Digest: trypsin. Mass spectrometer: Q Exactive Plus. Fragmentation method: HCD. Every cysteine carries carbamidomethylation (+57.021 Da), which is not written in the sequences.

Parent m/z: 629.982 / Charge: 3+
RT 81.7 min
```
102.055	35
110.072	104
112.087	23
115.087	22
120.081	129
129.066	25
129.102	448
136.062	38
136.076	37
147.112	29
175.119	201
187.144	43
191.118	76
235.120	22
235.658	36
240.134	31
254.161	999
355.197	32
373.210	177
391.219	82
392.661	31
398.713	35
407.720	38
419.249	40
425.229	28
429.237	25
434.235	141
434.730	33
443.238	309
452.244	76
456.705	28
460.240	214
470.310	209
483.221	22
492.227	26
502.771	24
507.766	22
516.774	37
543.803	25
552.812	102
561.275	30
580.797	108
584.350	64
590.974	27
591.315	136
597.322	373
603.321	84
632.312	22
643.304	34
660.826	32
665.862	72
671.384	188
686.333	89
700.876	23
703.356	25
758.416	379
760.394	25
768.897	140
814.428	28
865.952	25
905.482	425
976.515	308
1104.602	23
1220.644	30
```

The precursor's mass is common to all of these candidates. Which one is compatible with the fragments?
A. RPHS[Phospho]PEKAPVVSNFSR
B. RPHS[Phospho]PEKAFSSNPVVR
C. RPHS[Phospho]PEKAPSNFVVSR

Candidate B: RPHS[Phospho]PEKAFSSNPVVR. Series b and y, matched ions: 11 for A, 15 for B and 11 for C.

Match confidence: 0.99
Peak labels:
102.055 → imm(E)
110.072 → imm(H)
112.087 → imm(R-NH3)
120.081 → imm(F)
175.119 → y1
235.120 → int(PH)
235.658 → y4(2+)
254.161 → b2
355.197 → int(PEK)
373.210 → b3-H2O
391.219 → b3
392.661 → b6(2+)
407.720 → b7-H3PO4(2+)
443.238 → b8-H3PO4(2+)
456.705 → b7(2+)
460.240 → b4-H3PO4
470.310 → y4
483.221 → b8-H2O(2+)
492.227 → b8(2+)
516.774 → b9-H3PO4(2+)
543.803 → y10-H2O(2+)
552.812 → y10(2+)
584.350 → y5
597.322 → p-H3PO4(3+)
660.826 → b12-H3PO4(2+)
665.862 → y12(2+)
671.384 → y6
686.333 → b6-H3PO4
758.416 → y7
768.897 → y14-H3PO4(2+)
814.428 → b7-H3PO4
905.482 → y8
976.515 → y9